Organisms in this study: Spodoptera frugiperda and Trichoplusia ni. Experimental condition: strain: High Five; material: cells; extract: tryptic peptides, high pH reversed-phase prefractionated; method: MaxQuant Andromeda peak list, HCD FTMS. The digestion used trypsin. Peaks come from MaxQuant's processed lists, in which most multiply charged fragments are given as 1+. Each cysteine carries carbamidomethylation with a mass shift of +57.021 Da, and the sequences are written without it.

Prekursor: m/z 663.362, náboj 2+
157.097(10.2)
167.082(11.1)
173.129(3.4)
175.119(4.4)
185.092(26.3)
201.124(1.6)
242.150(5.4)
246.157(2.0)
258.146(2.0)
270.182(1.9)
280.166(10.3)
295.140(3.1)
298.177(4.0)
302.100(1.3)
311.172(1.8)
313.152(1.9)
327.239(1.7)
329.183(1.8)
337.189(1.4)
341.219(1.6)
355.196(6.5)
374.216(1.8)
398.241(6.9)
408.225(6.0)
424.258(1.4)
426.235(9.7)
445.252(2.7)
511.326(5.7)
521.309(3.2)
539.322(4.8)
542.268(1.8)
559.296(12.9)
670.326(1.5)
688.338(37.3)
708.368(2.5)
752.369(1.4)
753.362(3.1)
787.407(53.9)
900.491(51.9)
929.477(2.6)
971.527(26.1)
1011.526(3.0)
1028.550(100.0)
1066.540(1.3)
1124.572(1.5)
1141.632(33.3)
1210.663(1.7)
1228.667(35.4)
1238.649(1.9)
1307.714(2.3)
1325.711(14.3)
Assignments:
175.119,y1 +R
246.157,y2 +A
374.216,y3 +Q
445.252,y4 +A
559.296,y5 +N
688.338,y6 +E
787.407,y7 +V
900.491,y8 +L
971.527,y9 +A
1028.550,y10 +G
1141.632,y11 +I
1228.667,y12 +S
185.092,b2 +PS
298.177,b3 +I
355.196,b4 +G
426.235,b5 +A
539.322,b6 +L
542.268,y5-NH3
670.326,y6-H2O
1011.526,y10-NH3
1210.663,y12-H2O
167.082,b2-H2O
280.166,b3-H2O
337.189,b4-H2O
408.225,b5-H2O
521.309,b6-H2O
157.097,a2
270.182,a3
398.241,a5
511.326,a6
1325.711,parent
173.129,int(SI-CO)
201.124,int(SI)
242.150,int(IGA)
258.146,int(SIG)
329.183,int(SIGA)
341.219,int(GALV)
Best candidate: PSIGALVENAQAR - 0.99
PTMs: none; Chemical formula: C56H96N18O19; Species: Trichoplusia ni